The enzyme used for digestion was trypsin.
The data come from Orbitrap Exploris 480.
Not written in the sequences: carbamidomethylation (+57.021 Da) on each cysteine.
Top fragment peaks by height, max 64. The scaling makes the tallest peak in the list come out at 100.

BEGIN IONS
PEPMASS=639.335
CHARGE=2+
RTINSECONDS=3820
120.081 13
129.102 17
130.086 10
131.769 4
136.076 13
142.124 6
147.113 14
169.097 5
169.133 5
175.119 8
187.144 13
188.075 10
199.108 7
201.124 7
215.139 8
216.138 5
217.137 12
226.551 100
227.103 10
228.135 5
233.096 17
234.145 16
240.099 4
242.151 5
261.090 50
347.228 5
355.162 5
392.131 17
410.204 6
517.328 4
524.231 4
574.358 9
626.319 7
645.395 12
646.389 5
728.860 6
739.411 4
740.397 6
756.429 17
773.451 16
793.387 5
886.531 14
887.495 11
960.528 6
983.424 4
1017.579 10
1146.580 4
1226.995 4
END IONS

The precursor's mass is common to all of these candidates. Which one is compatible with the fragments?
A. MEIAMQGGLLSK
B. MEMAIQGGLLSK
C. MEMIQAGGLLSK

Answer: C (MEMIQAGGLLSK).

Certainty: 99%
Assigned peaks: y1 +K 147.113; y2 +S 234.145; y3 +L 347.228; y5 +GL 517.328; y6 +G 574.358; y7 +A 645.395; y8 +Q 773.451; y9 +I 886.531; y10 +M 1017.579; b2 +ME 261.090; b3 +M 392.131; y1-H2O 129.102; y1-NH3 130.086; y2-H2O 216.138; y8-NH3 756.429; a2 233.096; int GGL 228.135